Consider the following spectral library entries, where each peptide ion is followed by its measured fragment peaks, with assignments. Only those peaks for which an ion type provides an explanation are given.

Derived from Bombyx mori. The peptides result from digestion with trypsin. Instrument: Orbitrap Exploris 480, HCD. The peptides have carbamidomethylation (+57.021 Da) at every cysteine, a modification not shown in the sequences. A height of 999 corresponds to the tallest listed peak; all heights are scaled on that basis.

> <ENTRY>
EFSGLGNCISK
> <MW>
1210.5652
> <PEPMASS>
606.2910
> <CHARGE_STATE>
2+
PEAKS
129.103 116 y1-H2O
130.087 76 y1-NH3
133.043 47 imm(C(cam))
143.118 90 int GL-CO
145.061 62 int SG
147.113 142 y1
171.113 45 int GL
207.113 39 int FS-CO
216.134 39 y2-H2O
234.145 301 y2
235.108 33 int FS
240.135 21 int SGL-H2O
249.124 999 a2
258.146 30 int SGL
259.108 186 b2-H2O
274.122 42 int CI
275.081 33 int NC
277.119 139 b2
292.130 27 int FSG
332.103 203 int GNC
346.140 159 b3-H2O
347.229 92 y3
361.155 26 int CIS
396.206 32 y7++
403.162 154 b4-H2O
445.186 48 int LGNC
507.260 139 y4
516.246 23 b5-H2O
621.305 113 y5
661.299 44 y6-NH3
678.325 986 y6
791.410 175 y7
847.345 24 b8-H2O
848.432 322 y8
917.453 41 y9-H2O
935.463 559 y9
Confidence: secure, 99%

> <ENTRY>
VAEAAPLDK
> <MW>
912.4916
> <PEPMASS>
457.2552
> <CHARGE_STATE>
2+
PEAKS
102.055 90 imm(E)
129.102 999 y1-H2O
130.087 324 y1-NH3
143.118 458 a2
147.113 575 y1
171.113 310 b2
236.643 33 y4++
262.140 137 y2
272.124 58 int AEA
300.157 45 b3
326.172 136 int PLD
343.162 35 int AEAA
375.226 38 y3
397.209 33 int APLD
472.278 490 y4
543.312 106 y5
614.352 176 y6
725.388 43 y7-H2O
743.394 202 y7
814.429 192 y8
Confidence: secure, 99%

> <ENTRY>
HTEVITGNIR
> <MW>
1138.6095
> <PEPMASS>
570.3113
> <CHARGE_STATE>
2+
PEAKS
158.093 43 y1-NH3
175.119 280 y1
211.120 163 a2
221.104 78 b2-H2O
231.098 85 int TE
239.114 573 b2
330.169 55 int TEV
350.149 50 b3-H2O
368.157 101 b3
439.233 43 a4
449.220 43 b4-H2O
459.267 101 y4
467.226 98 b4
474.745 39 b9-NH3++
560.317 266 y5
561.308 744 parent-H2O++
562.302 43 b5-H2O
673.400 399 y6
772.469 411 y7
883.508 52 y8-H2O
901.512 899 y8
984.555 65 y9-H2O
1002.559 999 y9
Confidence: secure, 99%

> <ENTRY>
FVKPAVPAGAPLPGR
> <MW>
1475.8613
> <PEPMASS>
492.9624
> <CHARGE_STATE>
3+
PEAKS
158.093 41 y1-NH3
169.097 430 int PA
175.119 199 y1
183.149 285 int PL-CO
211.144 84 int PL
219.150 124 a2
226.119 298 int PAG
247.145 45 b2
268.166 228 int PAV
270.169 127 y5++
297.156 133 int PAGA
297.194 35 int KPA
312.168 273 y3-NH3
329.194 603 y3
396.263 179 int VKPA
418.245 37 y9++
425.254 53 y4-NH3
442.277 89 y4
539.331 999 y5
543.331 46 b5
610.368 56 y6
642.401 245 b6
667.390 369 y7
738.426 196 y8
835.483 112 y9
867.511 56 b9
Confidence: secure, 99%